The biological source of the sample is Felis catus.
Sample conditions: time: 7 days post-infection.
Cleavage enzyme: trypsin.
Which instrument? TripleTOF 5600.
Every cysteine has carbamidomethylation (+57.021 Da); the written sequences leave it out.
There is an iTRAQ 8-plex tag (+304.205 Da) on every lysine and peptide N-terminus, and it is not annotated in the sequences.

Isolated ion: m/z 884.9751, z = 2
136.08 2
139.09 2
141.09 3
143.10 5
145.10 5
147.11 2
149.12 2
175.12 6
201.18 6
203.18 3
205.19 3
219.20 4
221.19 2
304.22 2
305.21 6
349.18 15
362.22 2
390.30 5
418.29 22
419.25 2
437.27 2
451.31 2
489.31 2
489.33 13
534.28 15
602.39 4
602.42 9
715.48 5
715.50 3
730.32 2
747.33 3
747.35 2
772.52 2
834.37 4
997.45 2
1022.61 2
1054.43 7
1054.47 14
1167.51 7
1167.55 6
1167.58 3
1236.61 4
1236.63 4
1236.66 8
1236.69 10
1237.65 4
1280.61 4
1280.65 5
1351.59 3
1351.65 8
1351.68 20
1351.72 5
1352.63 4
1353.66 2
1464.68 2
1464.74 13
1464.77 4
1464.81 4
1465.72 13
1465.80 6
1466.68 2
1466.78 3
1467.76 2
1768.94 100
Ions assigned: y(1) +R = 175.12, y(3) +SS = 349.18, y(6) +PWD = 747.35, y(7) +S = 834.37, y(8) +Y = 997.45, y(9) +G = 1054.47, y(10) +L = 1167.55, y(11) +L = 1280.61, y(12) +A = 1351.68, b(1) +I = 418.29, b(2) +A = 489.33, b(3) +L = 602.42, b(4) +L = 715.50, b(5) +G = 772.52, b(7) +YS = 1022.61, y(6)-NH3 = 730.32, a(1) = 390.30, imm(Y) = 136.08
Best candidate: IALLGYSPWDSSR (prob. 99%)
Modifications: only the fixed ones; Calculated mass: 1767.9462 Da; Error: -6.0 ppm; Backbone bonds with an ion: 9 of 12; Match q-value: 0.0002; Order not fixed by the main ion series: P8-D10